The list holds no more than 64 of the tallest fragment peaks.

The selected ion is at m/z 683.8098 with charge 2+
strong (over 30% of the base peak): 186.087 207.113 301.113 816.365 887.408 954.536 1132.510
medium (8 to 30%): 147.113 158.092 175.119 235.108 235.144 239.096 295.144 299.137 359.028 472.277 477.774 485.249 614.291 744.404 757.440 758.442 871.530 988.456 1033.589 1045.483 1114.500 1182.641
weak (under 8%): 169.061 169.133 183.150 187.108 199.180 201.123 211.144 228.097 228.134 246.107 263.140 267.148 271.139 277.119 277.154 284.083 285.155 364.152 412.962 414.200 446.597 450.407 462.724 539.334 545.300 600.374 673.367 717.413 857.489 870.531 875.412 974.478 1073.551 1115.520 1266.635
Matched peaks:
  1132.510 y10
  207.113 a2
  816.365 y6
  887.408 y7
  1045.483 y9
  235.108 b2
  175.119 y1
  1114.500 y10-H2O
  988.456 y8
  485.249 y3
  158.092 y1-NH3
  614.291 y4
  246.107 internal SGT
  228.097 internal SGT-H2O
  364.152 internal AEY
Candidate sequences:
1. AYSGTAMAEYFR [near certain]
Modifications: none | Elemental formula: C61H87N15O19S | Monoisotopic mass: 1365.6023 Da | Error: +2.0 ppm | Explained intensity: 43% | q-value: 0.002 | Species: Bdellovibrio bacteriovorus | Neutral mass: 1365.605 Da | Cleavage: one end was not made by the enzyme

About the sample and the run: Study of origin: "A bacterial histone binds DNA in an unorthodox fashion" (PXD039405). Recorded for this sample: organism: Bdellovibrio bacteriovorus; material: cells; extract: whole cell extract; method: Q Exactive, HCD, 120 min gradient. Digestion: trypsin. Fragmentation was carried out by HCD.